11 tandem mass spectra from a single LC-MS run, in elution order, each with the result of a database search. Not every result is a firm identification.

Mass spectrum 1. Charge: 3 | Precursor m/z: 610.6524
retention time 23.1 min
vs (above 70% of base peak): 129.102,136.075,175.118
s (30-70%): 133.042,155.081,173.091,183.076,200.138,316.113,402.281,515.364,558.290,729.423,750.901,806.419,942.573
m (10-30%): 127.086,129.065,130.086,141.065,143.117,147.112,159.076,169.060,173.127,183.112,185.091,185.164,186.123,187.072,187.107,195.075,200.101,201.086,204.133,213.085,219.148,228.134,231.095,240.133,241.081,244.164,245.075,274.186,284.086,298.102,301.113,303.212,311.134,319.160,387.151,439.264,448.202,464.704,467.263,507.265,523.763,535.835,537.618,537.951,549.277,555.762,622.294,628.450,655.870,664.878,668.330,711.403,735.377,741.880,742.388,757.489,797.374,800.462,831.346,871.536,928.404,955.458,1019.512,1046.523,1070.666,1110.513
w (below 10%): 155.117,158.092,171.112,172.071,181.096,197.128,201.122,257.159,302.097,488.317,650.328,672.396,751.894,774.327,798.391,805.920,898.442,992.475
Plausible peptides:
1. EAQGDEEKANELLVKR picked at isotope +1 | confident
Elemental formula: C76H129N23O29
Backbone bonds with an ion: 12 of 15
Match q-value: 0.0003
Measured neutral mass: 1828.935 Da (M+1 peak)
Peak identities: 158.092 = y1-NH3 | 173.091 = a2 | 175.118 = y1 | 183.076 = b2-H2O | 201.086 = b2 | 284.086 = internal GDE-H2O | 301.113 = internal QGD | 302.097 = internal GDE | 303.212 = y2 | 311.134 = b3-H2O | 402.281 = y3 | 515.364 = y4 | 535.835 = y9++ | 628.450 = y5 | 655.870 = y11-H2O++ | 664.878 = y11++ | 742.388 = y13-NH3++ | 750.901 = y13++ | 757.489 = y6 | 805.920 = y14-H2O++ | 806.419 = y14-NH3++ | 871.536 = y7 | 942.573 = y8 | 1070.666 = y9

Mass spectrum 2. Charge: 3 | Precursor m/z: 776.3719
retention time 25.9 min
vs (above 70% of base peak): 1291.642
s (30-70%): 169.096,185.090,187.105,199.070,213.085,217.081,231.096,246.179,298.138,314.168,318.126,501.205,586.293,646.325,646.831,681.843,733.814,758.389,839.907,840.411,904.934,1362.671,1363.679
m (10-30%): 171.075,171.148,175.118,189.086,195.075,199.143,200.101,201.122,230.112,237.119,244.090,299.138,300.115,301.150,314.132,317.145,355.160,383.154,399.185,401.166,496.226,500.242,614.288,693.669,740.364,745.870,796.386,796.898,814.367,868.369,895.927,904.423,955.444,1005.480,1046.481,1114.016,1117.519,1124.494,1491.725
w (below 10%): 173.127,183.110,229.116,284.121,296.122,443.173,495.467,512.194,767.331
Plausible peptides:
1. VSETTESTQAPSC(+57.02)RPGEYVVK picked at isotope +2 | fairly confident
Elemental formula: C97H157N27O37S
Backbone bonds with an ion: 10 of 20
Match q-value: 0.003
Measured neutral mass: 2326.094 Da (M+2 peak)
Peak identities: 169.096 = b2-H2O | 173.127 = y3++ | 187.105 = b2 | 246.179 = y2 | 284.121 = internal PGE | 298.138 = b3-H2O | 300.115 = internal SET-H2O | 301.150 = internal TQA | 317.145 = internal STQ | 318.126 = internal SET | 399.185 = b4-H2O | 500.242 = b5-H2O | 646.325 = y11++ | 646.831 = y11++ isotope | 681.843 = y12++ | 745.870 = y13++ | 796.386 = y14++ | 839.907 = y15++ | 840.411 = y15++ isotope | 895.927 = y16-NH3++ | 904.423 = y16++ | 1005.480 = y18++ | 1291.642 = y11 | 1362.671 = y12 | 1363.679 = y12 isotope

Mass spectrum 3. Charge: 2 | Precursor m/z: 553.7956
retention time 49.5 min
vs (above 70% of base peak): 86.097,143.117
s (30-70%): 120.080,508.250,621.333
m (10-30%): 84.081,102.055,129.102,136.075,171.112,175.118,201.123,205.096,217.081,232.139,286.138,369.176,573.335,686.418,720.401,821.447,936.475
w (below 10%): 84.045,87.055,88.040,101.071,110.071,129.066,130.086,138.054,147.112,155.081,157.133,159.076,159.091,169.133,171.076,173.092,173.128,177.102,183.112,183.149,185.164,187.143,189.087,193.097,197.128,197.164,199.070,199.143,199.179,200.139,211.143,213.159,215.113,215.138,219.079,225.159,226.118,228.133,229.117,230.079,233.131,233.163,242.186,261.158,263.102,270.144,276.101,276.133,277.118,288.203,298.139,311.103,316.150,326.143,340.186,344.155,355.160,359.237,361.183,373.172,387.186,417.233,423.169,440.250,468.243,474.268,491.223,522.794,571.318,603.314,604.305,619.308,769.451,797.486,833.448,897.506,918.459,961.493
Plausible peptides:
1. GIDTVLFE(+57.02)R | tentative
Measured neutral mass: 1105.577 Da
Peak identities: 86.097 = imm L/I | 88.040 = imm D | 120.080 = imm F | 143.117 = a2 | 171.112 = b2 | 173.128 = internal TV-CO | 175.118 = y1 | 183.112 = internal TV-H2O | 185.164 = internal VL-CO | 189.087 = internal DT-CO | 199.070 = internal DT-H2O | 201.123 = internal TV | 213.159 = internal VL | 217.081 = internal DT | 229.117 = internal ID | 233.163 = internal LF-CO | 261.158 = internal LF | 286.138 = b3 | 298.139 = internal DTV-H2O | 316.150 = internal DTV | 344.155 = y2-NH3 | 361.183 = y2 | 369.176 = b4-H2O | 387.186 = b4 | 468.243 = b5-H2O | 491.223 = y3-NH3 | 508.250 = y3 | 604.305 = y4-NH3 | 621.333 = y4 | 720.401 = y5 | 821.447 = y6 | 918.459 = y7-H2O | 936.475 = y7

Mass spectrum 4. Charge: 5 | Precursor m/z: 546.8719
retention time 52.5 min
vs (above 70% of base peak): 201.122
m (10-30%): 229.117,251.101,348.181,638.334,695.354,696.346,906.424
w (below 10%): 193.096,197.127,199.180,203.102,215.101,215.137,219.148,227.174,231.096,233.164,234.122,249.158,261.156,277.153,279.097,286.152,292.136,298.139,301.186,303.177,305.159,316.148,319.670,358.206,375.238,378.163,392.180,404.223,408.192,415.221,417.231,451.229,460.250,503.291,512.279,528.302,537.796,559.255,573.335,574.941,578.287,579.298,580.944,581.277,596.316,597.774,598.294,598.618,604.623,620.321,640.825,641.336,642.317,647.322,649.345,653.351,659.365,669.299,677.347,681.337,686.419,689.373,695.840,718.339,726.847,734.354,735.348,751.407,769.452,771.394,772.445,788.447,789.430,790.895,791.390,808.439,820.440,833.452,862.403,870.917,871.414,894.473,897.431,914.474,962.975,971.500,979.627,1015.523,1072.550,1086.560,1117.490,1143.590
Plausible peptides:
1. DISLVDYIAC(+57.02)KGDHATYLPH(+57.02)TAGR | leaning
Measured neutral mass: 2729.323 Da
Peak identities: 201.122 = a2 | 215.101 = internal VD | 229.117 = b2 | 249.158 = internal YI-CO | 251.101 = internal DY-CO | 277.153 = internal YI | 279.097 = internal DY | 286.152 = y3-NH3 | 298.139 = b3-H2O | 303.177 = y3 | 316.148 = b3 | 348.181 = y6++ | 378.163 = internal VDY | 392.180 = internal DYI | 404.223 = y4 | 528.302 = b5 | 580.944 = y15+++ | 581.277 = y5-NH3 | 604.623 = y16+++ | 640.825 = y11++ | 642.317 = y17+++ | 677.347 = y6-H2O | 695.354 = y6 | 718.339 = y13-NH3++ | 726.847 = y13++ | 790.895 = y14++ | 791.390 = y14++ isotope | 808.439 = y7 | 862.403 = y15-NH3++ | 870.917 = y15++ | 871.414 = b16-H2O++ | 897.431 = y16-H2O++ | 906.424 = y16++ | 962.975 = y17++ | 971.500 = y8 | 1072.550 = y9 | 1143.590 = y10

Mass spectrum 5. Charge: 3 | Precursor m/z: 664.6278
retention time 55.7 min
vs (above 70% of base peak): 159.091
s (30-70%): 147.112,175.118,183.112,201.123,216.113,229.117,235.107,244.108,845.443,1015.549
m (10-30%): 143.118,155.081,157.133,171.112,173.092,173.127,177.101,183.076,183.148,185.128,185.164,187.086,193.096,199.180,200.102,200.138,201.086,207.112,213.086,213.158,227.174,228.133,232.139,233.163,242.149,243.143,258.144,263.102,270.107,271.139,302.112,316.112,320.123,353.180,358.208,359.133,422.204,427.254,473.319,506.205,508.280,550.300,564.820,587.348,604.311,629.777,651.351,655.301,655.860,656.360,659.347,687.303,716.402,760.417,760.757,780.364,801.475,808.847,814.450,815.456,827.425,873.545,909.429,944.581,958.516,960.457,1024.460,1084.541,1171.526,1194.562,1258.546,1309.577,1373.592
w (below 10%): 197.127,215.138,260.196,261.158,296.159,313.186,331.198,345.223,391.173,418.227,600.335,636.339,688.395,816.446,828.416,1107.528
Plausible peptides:
1. IDFGWDSFDEETKM(+15.99)QK | confident
Elemental formula: C88H126N20O31S
Backbone bonds with an ion: 11 of 15
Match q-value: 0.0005
Measured neutral mass: 1990.862 Da
Peak identities: 147.112 = y1 | 159.091 = imm W | 201.123 = a2 | 229.117 = b2 | 258.144 = y2-NH3 | 320.123 = internal DFG | 358.208 = y3-CH4SO | 359.133 = internal GWD | 391.173 = internal FGW | 422.204 = y3 | 506.205 = internal DFGW | 550.300 = y4 | 587.348 = y5-CH4SO | 629.777 = y10++ | 651.351 = y5 | 655.301 = y11-CH4SO++ | 687.303 = y11++ | 808.847 = y13++ | 909.429 = y7 | 960.457 = y8-CH4SO | 1024.460 = y8 | 1107.528 = y9-CH4SO | 1171.526 = y9 | 1194.562 = y10-CH4SO | 1258.546 = y10 | 1373.592 = y11

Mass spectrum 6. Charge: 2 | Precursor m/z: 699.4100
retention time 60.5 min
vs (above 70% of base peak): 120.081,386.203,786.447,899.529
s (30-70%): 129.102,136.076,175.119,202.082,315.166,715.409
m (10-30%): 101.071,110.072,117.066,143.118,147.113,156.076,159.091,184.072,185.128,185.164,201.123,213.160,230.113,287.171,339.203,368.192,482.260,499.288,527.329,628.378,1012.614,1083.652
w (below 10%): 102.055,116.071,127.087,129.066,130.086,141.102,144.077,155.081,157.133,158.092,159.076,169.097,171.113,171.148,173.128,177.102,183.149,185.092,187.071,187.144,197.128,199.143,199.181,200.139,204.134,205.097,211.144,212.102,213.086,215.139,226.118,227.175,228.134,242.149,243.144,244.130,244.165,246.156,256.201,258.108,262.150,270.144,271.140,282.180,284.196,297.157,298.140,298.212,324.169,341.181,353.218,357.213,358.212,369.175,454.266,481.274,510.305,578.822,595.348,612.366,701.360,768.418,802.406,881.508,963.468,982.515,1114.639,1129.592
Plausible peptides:
1. (+57.02)-SGLALLASTPALAR | doubtful
Measured neutral mass: 1396.805 Da
Peak identities: 117.066 = a1 | 141.102 = internal PA-CO | 143.118 = internal GL-CO | 157.133 = internal LA-CO | 158.092 = y1-NH3 | 159.076 = internal AS | 169.097 = internal PA | 171.113 = internal GL | 175.119 = y1 | 184.072 = b2-H2O | 185.128 = internal LA | 199.181 = internal LL-CO | 202.082 = b2 | 227.175 = internal LL | 242.149 = internal GLA | 246.156 = y2 | 270.144 = internal TPA | 282.180 = internal PAL | 287.171 = a3 | 297.157 = b3-H2O | 298.212 = internal LAL | 315.166 = b3 | 353.218 = internal PALA | 358.212 = y7++ | 368.192 = b4-H2O | 386.203 = b4 | 481.274 = b5-H2O | 499.288 = b5 | 510.305 = y5-NH3 | 527.329 = y5 | 612.366 = b6 | 628.378 = y6 | 715.409 = y7 | 786.447 = y8 | 899.529 = y9 | 1012.614 = y10 | 1083.652 = y11

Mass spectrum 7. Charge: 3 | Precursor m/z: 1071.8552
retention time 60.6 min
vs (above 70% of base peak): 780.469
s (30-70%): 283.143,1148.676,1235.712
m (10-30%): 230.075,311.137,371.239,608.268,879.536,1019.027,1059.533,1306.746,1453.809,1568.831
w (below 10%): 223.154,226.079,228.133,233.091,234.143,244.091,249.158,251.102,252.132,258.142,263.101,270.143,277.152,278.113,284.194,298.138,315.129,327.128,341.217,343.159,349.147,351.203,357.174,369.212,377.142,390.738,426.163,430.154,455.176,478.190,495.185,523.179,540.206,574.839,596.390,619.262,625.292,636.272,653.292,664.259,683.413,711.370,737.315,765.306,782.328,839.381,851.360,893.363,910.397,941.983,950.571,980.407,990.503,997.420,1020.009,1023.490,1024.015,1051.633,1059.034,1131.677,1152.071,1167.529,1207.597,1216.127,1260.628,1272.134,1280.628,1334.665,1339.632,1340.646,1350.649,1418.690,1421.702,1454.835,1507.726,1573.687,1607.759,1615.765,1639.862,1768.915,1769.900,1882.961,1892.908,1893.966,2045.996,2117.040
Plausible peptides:
1. YFDNLEQSVAYNEADFASPTAVPSPKPVR picked at isotope +1 | confident
Elemental formula: C145H214N36O47
Backbone bonds with an ion: 24 of 28
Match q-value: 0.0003
Measured neutral mass: 3212.544 Da (M+1 peak)
Peak identities: 226.079 = internal NE-H2O | 228.133 = internal NL | 230.075 = internal DN | 244.091 = internal NE | 252.132 = internal PTA-H2O | 258.142 = internal SVA | 263.101 = internal FD | 270.143 = internal PTA | 278.113 = internal YN | 283.143 = a2 | 311.137 = b2 | 315.129 = internal NEA | 343.159 = internal DNL | 349.147 = internal AYN | 357.174 = internal NLE | 369.212 = internal PTAV | 371.239 = y3 | 377.142 = internal FDN | 390.738 = y7++ | 426.163 = b3 | 430.154 = internal NEAD | 478.190 = internal AYNE | 523.179 = b4-NH3 | 540.206 = b4 | 574.839 = y11++ | 596.390 = y5 | 625.292 = a5 | 636.272 = b5-NH3 | 653.292 = b5 | 683.413 = y6 | 765.306 = b6-NH3 | 780.469 = y7 | 782.328 = b6 | 879.536 = y8 | 893.363 = b7-NH3 | 910.397 = b7 | 941.983 = y18++ | 950.571 = y9 | 980.407 = b8-NH3 | 997.420 = b8 | 1051.633 = y10 | 1059.034 = y20++ | 1059.533 = y20++ isotope | 1148.676 = y11 | 1152.071 = y22++ | 1167.529 = b10 | 1207.597 = y23-NH3++ | 1216.127 = y23++ | 1235.712 = y12 | 1272.134 = y24-NH3++ | 1280.628 = y24++ | 1306.746 = y13 | 1453.809 = y14 | 1568.831 = y15 | 1573.687 = b13 | 1639.862 = y16 | 1768.915 = y17 | 1882.961 = y18 | 2045.996 = y19 | 2117.040 = y20

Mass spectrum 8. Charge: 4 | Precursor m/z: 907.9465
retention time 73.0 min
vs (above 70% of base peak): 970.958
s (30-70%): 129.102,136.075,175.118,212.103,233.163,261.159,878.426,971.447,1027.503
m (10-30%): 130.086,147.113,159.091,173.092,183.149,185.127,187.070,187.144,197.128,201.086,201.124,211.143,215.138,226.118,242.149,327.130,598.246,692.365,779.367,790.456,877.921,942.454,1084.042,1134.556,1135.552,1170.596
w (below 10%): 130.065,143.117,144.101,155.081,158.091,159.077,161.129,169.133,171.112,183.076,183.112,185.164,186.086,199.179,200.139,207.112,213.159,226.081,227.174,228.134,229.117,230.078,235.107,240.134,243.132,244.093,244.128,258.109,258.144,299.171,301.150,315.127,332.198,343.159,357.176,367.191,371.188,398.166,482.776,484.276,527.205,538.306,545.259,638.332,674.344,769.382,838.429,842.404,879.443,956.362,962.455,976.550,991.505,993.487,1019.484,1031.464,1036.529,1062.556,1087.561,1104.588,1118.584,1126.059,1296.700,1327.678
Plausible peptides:
1. FLATTSAPNDAEAATLLGEAFNSQEDRELYINR picked at isotope +1 | fairly confident
Elemental formula: C157H243N43O56
Backbone bonds with an ion: 11 of 32
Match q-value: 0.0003
Measured neutral mass: 3627.757 Da (M+1 peak)
Peak identities: 136.075 = imm Y | 158.091 = y1-NH3 | 175.118 = y1 | 226.118 = internal AAT-H2O | 233.163 = a2 | 244.128 = internal AAT | 258.109 = internal GEA | 261.159 = b2 | 327.130 = internal PND | 332.198 = b3 | 343.159 = internal AEAA | 357.176 = internal TSAP | 398.166 = internal APND | 527.205 = internal PNDAE | 598.246 = internal PNDAEA | 674.344 = b7-H2O | 692.365 = b7 | 842.404 = y13++ | 877.921 = y14++ | 878.426 = y14++ isotope | 942.454 = y15++ | 962.455 = y16-NH3++ | 970.958 = y16++ | 1027.503 = y17++ | 1084.042 = y18++ | 1126.059 = y19-NH3++ | 1134.556 = y19++

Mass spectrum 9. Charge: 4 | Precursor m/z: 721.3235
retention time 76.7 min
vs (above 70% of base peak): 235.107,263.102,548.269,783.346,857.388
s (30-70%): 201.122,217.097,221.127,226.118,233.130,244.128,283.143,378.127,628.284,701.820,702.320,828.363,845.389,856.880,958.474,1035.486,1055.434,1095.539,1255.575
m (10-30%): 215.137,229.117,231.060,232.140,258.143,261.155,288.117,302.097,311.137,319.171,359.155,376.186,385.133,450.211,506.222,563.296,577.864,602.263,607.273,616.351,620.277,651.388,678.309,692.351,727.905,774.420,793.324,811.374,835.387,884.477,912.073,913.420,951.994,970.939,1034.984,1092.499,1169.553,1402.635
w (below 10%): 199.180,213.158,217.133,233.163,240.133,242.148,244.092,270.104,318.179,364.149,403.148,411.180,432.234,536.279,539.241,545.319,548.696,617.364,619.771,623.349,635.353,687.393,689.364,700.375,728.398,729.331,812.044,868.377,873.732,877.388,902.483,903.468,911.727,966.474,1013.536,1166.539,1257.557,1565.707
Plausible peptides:
1. FDDATFDKDIFYFC(+57.02)HIH(+15.99)ELMSGR picked at isotope +2 | confident
Elemental formula: C130H182N32O39S2
Backbone bonds with an ion: 19 of 22
Measured neutral mass: 2881.265 Da (M+2 peak)
Peak identities: 201.122 = internal DI-CO | 217.097 = y4-NH3++ | 229.117 = internal DI | 231.060 = internal DD | 232.140 = y2 | 235.107 = a2 | 244.128 = internal DK | 263.102 = b2 | 283.143 = internal FY-CO | 288.117 = internal DAT | 302.097 = internal DDA | 311.137 = internal FY | 319.171 = y3 | 359.155 = internal DKD | 364.149 = internal TFD | 376.186 = internal DIF | 378.127 = b3 | 411.180 = internal C(+57.02)HI | 450.211 = y4 | 506.222 = internal FDKD | 548.269 = y9++ | 563.296 = y5 | 619.771 = y10-NH3++ | 620.277 = y10-NH3++ isotope | 628.284 = y10++ | 701.820 = y11++ | 702.320 = y11++ isotope | 783.346 = y12++ | 811.374 = y19+++ | 828.363 = y7-NH3 | 845.389 = y7 | 856.880 = y13++ | 857.388 = y13++ isotope | 911.727 = y22+++ | 913.420 = y14++ | 958.474 = y8 | 970.939 = y15++ | 1034.984 = y16++ | 1035.486 = y16++ isotope | 1055.434 = b9 | 1092.499 = y17++ | 1095.539 = y9 | 1255.575 = y10 | 1402.635 = y11 | 1565.707 = y12

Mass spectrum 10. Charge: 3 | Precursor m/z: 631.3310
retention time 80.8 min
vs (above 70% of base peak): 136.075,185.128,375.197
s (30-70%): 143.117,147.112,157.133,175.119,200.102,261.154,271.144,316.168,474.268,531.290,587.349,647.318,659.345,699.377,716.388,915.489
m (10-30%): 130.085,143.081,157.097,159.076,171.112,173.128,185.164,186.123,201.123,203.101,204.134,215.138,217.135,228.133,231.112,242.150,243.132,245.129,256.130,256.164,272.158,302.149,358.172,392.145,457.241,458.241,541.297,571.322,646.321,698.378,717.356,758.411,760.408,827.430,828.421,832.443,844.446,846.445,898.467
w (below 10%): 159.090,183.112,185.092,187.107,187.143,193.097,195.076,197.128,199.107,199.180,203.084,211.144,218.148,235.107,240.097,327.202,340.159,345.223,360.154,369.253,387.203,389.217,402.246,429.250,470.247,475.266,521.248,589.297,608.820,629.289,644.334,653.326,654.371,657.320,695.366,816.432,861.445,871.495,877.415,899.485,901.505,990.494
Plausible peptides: unassigned
Measured neutral mass: 1890.971 Da

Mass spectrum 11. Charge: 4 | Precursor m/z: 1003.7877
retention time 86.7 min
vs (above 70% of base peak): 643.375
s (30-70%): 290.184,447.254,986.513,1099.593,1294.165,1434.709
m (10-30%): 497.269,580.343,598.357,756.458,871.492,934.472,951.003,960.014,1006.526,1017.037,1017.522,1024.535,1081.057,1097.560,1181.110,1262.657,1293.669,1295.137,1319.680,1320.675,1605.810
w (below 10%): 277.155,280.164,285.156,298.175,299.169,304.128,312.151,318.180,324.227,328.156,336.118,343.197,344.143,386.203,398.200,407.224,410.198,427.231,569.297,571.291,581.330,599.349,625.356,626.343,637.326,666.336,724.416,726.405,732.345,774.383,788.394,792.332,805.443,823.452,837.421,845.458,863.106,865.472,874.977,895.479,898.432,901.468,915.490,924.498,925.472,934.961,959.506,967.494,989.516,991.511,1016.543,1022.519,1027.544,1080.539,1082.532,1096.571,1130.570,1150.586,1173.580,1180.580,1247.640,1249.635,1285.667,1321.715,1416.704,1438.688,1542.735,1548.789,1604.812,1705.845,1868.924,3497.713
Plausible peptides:
1. EVLKQPQNSPLSVAQQVALIYTGIN(+0.98)GYLDDLPVSNVK | confident
Elemental formula: C180H291N45O58
Backbone bonds with an ion: 17 of 36
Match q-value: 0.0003
Measured neutral mass: 4011.122 Da
Peak identities: 277.155 = internal IY | 280.164 = internal SPL-H2O | 298.175 = internal SPL | 299.169 = internal VAQ | 336.118 = internal N(+0.98)GY | 343.197 = y3-NH3 | 344.143 = internal LDD | 386.203 = internal SVAQ | 398.200 = internal PVSN | 427.231 = internal VAQQ | 447.254 = y4 | 497.269 = internal PVSNV | 580.343 = b5-H2O | 581.330 = b5-NH3 | 598.357 = b5 | 625.356 = y6-H2O | 626.343 = y6-NH3 | 637.326 = internal PQNSPL | 643.375 = y6 | 756.458 = y7 | 805.443 = b7-H2O | 865.472 = b16-H2O++ | 871.492 = y8 | 915.490 = b17-NH3++ | 934.961 = y17++ | 951.003 = b18-NH3++ | 959.506 = b18++ | 960.014 = b18++ isotope | 986.513 = y9 | 991.511 = y18++ | 1006.526 = b9-H2O | 1024.535 = b9 | 1099.593 = y10 | 1262.657 = y11 | 1319.680 = y12 | 1320.675 = y12 isotope | 1321.715 = b12 | 1416.704 = y13-H2O | 1434.709 = y13 | 1604.812 = y15 | 1705.845 = y16 | 1868.924 = y17

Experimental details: Species: Phaeodactylum tricornutum. Sample details: material: cells. The digesting enzyme was trypsin. Analysis was carried out on Q Exactive Plus.